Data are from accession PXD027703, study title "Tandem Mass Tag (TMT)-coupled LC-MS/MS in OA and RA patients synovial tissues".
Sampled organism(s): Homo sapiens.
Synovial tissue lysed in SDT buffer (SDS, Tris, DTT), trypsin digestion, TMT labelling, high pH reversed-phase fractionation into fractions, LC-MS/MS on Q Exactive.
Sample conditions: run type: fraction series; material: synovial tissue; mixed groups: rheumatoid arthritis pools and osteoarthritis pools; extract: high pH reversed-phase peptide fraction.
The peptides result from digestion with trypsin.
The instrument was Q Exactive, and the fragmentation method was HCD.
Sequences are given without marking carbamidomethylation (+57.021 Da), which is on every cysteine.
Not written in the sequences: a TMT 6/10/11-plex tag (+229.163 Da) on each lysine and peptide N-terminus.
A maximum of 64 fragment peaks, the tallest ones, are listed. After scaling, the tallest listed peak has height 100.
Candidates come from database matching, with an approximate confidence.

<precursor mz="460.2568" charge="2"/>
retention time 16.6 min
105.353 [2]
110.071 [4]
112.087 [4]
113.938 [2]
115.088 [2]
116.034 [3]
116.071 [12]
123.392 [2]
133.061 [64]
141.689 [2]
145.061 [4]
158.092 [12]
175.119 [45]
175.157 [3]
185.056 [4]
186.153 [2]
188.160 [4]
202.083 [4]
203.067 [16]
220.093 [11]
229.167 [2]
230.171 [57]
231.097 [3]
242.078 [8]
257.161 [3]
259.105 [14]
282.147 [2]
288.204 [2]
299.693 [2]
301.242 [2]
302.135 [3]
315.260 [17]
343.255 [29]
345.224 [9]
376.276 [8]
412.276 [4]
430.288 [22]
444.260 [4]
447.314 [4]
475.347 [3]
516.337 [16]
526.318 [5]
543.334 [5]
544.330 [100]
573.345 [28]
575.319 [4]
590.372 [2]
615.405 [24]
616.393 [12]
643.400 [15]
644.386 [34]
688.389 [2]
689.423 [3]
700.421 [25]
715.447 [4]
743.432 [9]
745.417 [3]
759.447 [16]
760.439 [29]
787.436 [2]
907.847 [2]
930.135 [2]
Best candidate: ISNVGSN
Confidence: near certain, 99%
PTMs: only the fixed ones
Molecular formula: C35[13C]4H67N10[15N]O14
Error: +1.8 ppm
Share of listed intensity explained: 58%
Bond coverage: 6 of 6
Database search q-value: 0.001
Observed mass: 918.499 Da
Stretches of unproven order: none
Identified fragments: 133.061 y1, 220.093 y2, 343.255 b1, 430.288 b2, 544.330 b3, 643.400 b4, 700.421 b5, 116.034 y1-NH3, 202.083 y2-H2O, 203.067 y2-NH3, 259.105 y3-H2O, 412.276 b2-H2O, 526.318 b3-H2O, 315.260 a1, 516.337 a3, 615.405 a4, 145.061 int(GS), 230.171 tag ion